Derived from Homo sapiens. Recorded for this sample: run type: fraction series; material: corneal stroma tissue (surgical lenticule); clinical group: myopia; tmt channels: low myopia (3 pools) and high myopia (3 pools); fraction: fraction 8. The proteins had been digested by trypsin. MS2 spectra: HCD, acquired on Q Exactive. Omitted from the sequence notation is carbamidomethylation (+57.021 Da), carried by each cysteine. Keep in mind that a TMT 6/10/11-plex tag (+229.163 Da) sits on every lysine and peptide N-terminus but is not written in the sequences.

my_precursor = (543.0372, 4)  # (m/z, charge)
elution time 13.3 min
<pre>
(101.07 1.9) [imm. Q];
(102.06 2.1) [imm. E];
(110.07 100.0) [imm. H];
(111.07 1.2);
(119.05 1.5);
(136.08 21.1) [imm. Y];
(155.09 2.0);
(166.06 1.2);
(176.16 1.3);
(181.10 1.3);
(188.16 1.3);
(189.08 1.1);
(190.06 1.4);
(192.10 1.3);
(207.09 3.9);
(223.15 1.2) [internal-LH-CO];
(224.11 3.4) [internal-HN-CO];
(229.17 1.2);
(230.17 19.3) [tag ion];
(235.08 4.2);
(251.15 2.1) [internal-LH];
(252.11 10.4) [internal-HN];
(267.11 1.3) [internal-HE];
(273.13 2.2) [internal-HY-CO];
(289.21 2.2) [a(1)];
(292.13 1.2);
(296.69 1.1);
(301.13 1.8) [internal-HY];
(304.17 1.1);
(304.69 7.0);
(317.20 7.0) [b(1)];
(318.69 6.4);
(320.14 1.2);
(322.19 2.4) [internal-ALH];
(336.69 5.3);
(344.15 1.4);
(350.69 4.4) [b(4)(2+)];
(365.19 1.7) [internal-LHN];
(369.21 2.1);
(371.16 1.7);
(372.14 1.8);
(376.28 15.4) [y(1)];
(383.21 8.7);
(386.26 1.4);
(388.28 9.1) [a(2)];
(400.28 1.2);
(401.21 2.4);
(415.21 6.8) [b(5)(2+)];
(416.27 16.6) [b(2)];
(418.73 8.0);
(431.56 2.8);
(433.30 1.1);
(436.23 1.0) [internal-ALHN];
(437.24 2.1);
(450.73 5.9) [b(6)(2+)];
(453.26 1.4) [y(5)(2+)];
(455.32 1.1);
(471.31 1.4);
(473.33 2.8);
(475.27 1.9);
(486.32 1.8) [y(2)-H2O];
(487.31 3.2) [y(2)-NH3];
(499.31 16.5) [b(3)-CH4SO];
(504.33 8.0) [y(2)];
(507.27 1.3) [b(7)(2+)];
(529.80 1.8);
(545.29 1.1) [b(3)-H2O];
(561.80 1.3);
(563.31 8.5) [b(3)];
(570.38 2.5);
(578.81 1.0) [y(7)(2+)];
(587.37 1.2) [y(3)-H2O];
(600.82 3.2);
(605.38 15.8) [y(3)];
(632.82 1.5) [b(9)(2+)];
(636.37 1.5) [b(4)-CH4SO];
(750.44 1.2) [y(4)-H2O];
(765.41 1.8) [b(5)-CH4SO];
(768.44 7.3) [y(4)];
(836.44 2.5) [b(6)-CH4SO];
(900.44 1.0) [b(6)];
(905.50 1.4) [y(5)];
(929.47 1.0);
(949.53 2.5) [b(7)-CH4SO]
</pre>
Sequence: SVM[+15.9949]HEALHNHYTQK [very strong]
Modified residues: oxidation on M3 | Elemental formula: C89[13C]8H151N25[15N]2O27S | Theoretical neutral mass: 2168.1203 Da | Precursor error: -0.3 ppm | Bond coverage: 12 of 13 | Precursor neutral mass: 2168.120 Da | Residues whose order the peaks leave open: H8-N9